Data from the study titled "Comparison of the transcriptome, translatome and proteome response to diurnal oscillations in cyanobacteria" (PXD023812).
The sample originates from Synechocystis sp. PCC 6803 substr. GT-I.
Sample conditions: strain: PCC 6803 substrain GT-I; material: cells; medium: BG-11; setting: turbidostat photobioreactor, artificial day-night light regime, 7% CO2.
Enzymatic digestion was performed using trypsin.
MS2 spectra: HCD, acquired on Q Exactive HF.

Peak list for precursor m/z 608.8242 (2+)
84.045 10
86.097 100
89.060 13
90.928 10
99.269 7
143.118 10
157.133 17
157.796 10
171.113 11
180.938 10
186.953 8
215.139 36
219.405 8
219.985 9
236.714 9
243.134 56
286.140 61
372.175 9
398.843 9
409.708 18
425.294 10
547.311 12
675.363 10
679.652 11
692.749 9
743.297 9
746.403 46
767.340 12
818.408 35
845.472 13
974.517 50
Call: IEEVAQAEISK, 99%
Mods: none; Theoretical neutral mass: 1215.6347 Da; Precursor error: -0.7 ppm; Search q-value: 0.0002; Protein: Anti-sigma factor antagonist (slr1859, P73609); Position in protein: 34-44; Order not fixed by the main ion series: I1-E2, A7-K11
Identified fragments: y(5)+ 547.31, y(6)+ 675.36, y(7)+ 746.40, y(8)+ 845.47, y(9)+ 974.52, b(2)+ 243.13, b(3)+ 372.18, a(2)+ 215.14, VA-CO internal 143.12, VA internal 171.11, immonium E-H2O 84.05, immonium L/I 86.10